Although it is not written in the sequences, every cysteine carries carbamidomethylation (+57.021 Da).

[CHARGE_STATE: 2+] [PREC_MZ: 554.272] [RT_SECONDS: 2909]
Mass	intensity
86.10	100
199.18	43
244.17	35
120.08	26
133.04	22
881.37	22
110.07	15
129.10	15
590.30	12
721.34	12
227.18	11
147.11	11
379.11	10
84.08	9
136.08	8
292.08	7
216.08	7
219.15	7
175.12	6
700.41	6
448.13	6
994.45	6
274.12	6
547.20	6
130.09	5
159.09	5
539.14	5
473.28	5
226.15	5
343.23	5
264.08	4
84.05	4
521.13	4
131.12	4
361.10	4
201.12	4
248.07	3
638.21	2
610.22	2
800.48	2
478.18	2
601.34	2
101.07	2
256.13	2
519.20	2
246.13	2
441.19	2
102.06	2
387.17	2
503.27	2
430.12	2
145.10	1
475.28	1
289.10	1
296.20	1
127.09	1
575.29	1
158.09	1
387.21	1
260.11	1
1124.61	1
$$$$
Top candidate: ILCMSCVPK
Estimated confidence: near certain
Modified residues: only the fixed ones; Calculated mass: 1106.5286 Da; Intensity explained: 71%; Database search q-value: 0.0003; Neutral mass: 1106.529 Da
Peak assignments: 84.08 immonium K-NH3 | 86.10 immonium L/I | 129.10 y1-H2O | 130.09 y1-NH3 | 133.04 immonium C(cam) | 147.11 y1 | 199.18 a2 | 226.15 y2-H2O | 227.18 b2 | 244.17 y2 | 246.13 internal LC-CO | 248.07 internal SC | 260.11 internal CV | 264.08 internal CM-CO | 274.12 internal LC | 292.08 internal CM | 343.23 y3 | 361.10 internal CMS-H2O | 379.11 internal CMS | 441.19 y7^2+ | 478.18 internal MSCV | 503.27 y4 | 539.14 internal CMSC | 590.30 y5 | 721.34 y6 | 881.37 y7 | 994.45 y8

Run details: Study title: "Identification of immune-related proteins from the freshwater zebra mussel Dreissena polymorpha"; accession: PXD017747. Species of origin: Dreissena polymorpha. Digestion protease: trypsin. Instrument | Q Exactive HF.